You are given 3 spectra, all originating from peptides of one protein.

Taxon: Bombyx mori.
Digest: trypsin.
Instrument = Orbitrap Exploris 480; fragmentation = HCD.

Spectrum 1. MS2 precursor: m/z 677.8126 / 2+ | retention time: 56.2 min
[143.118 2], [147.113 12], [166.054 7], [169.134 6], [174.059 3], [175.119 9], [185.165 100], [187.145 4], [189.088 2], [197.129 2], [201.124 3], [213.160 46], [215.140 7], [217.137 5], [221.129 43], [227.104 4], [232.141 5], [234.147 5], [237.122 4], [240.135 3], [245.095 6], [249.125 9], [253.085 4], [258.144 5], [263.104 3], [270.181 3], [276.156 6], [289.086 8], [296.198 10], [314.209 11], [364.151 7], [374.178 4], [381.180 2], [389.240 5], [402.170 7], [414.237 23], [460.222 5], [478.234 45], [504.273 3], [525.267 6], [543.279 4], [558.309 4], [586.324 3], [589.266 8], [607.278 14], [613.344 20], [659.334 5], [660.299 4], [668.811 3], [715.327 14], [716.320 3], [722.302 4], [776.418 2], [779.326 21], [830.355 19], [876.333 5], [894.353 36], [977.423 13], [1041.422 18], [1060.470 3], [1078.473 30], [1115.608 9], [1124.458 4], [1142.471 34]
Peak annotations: y1 (147.113), y2 (234.147), y3 (381.180), y4 (478.234), y5 (607.278), y6 (722.302), y7 (779.326), y8 (894.353), y9 (1041.422), y10 (1142.471), b2 (213.160), b3 (314.209), y3-NH3 (364.151), y4-CH4SO (414.237), y4-H2O (460.222), y5-CH4SO (543.279), y5-H2O (589.266), y7-CH4SO (715.327), y8-CH4SO (830.355), y9-CH4SO (977.423), y10-CH4SO (1078.473), y10-H2O (1124.458), b3-H2O (296.198), a2 (185.165), prec-H2O²⁺ (668.811), int IT-CO (187.145), int IT-H2O (197.129), int IT (215.140), int TF-CO (221.129), int EP (227.104), int PM(+15.99) (245.095), int TF (249.125), int FD (263.104)
Candidate: VITFDGDEPM(+15.99)SK (almost certain, 99%)

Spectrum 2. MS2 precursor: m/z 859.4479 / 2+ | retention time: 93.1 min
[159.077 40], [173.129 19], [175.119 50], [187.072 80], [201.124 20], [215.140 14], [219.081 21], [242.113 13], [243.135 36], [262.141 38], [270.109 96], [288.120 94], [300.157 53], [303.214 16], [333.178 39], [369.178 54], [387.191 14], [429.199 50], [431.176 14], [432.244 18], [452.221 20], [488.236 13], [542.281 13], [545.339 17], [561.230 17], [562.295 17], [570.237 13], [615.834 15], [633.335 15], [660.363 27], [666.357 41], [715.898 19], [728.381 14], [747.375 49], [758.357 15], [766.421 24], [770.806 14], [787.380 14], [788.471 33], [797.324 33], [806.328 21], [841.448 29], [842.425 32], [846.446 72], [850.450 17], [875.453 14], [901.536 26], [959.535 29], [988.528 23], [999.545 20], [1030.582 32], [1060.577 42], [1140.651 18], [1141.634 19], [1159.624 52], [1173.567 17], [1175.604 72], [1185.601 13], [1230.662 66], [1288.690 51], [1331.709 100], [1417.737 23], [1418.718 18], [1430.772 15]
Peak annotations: y2 (262.141), y3 (333.178), y4 (432.244), y5 (545.339), y6 (660.363), y8 (901.536), y9 (1030.582), y10 (1159.624), y11 (1230.662), y11²⁺ (615.834), y12 (1331.709), y12²⁺ (666.357), y13 (1430.772), y13²⁺ (715.898), y14²⁺ (766.421), b2 (187.072), b3 (288.120), b4 (387.191), b5 (488.236), b11 (1173.567), b3-H2O (270.109), b4-H2O (369.178), a2 (159.077), prec-H2O²⁺ (850.450), int TV-CO (173.129), int TV (201.124), int EI-CO (215.140), int EI (243.135), int TAEE (431.176)
Candidate: DATVTAEEIKDLVADK (almost certain, 99%)

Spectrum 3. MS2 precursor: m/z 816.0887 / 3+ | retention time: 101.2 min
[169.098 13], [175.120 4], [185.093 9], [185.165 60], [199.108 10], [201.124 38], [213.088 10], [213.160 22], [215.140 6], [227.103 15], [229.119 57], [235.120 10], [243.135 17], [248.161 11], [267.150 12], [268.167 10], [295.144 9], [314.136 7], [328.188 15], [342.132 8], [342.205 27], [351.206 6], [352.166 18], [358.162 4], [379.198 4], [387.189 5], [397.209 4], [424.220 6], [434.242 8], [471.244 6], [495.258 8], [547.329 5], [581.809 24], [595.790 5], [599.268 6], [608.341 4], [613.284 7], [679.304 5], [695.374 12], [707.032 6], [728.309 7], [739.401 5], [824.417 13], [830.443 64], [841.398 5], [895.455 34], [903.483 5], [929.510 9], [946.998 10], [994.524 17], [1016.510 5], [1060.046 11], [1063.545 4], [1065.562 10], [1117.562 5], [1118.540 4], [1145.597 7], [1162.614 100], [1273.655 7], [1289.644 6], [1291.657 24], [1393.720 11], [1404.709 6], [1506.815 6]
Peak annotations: y2 (248.161), y3 (434.242), y4 (547.329), y7 (830.443), y8 (929.510), y12 (1393.720), y13 (1506.815), y16²⁺ (903.483), y17²⁺ (946.998), y19²⁺ (1060.046), y19³⁺ (707.032), y20²⁺ (1117.562), b2 (213.160), b3 (328.188), a2 (185.165), int PES (314.136), int DPE (342.132), int ESGL (387.189), int PGEL (397.209), int PESGLE (613.284)
Candidate: LVDPESGLEITEPHVPGELWTK (almost certain, 99%)
Probable co-eluting peptide: DLIEPAVAESLANYK [z=2] - b2 (229.119), b3 (342.205), y3 (424.220), y4 (495.258), y5 (608.341), y6 (695.374), y7 (824.417), y8 (895.455), y9 (994.524), y10 (1065.562), y11 (1162.614), y12 (1291.657)

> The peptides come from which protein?
Luciferin 4-monooxygenase (A0A8R2M247).

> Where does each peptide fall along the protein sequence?
VITFDGDEPMSK (136-147), LVDPESGLEITEPHVPGELWTK (353-374), DATVTAEEIKDLVADK (470-485).

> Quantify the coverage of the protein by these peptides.
The peptides cover 50 of the 525 residues, i.e. 10%.